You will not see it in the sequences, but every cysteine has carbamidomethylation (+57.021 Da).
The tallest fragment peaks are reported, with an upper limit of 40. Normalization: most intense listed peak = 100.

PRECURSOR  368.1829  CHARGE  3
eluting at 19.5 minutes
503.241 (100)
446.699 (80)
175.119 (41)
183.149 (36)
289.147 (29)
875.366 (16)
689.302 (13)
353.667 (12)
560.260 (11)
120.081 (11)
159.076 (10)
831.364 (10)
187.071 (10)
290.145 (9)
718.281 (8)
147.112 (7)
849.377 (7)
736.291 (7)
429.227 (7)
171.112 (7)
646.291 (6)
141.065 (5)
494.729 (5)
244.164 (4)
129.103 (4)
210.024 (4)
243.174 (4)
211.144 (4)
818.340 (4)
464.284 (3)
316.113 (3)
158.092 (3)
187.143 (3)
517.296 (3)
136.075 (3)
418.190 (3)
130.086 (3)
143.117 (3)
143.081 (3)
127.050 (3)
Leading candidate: PLGEEMRDR (0.99)
Monoisotopic mass: 1101.5237 Da | Mass error: +2.9 ppm | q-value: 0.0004 | Taxon: Homo sapiens | Observed mass: 1101.527 Da | Order not shown by the fragments: M6-R7
Interpreted peaks: 143.117: int(LG-CO); 158.092: y1-NH3; 159.076: int(GE-CO); 171.112: int(LG); 175.119: y1; 183.149: a2; 187.071: int(GE); 211.144: b2; 289.147: y4(2+); 290.145: y2; 316.113: int(GEE); 353.667: y5(2+); 418.190: y6(2+); 446.699: y7(2+); 494.729: y8-NH3(2+); 503.241: y8(2+); 560.260: y4-NH3; 689.302: y5-NH3; 818.340: y6-NH3; 875.366: y7-NH3

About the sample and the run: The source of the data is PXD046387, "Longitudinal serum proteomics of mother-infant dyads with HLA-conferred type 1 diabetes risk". The biological material was derived from Homo sapiens. Experimental condition: material: cord blood serum; clinical group: HLA-conferred type 1 diabetes risk; time: birth. The sample was digested using trypsin. Fragmentation was carried out by HCD, with Q Exactive HF as the instrument.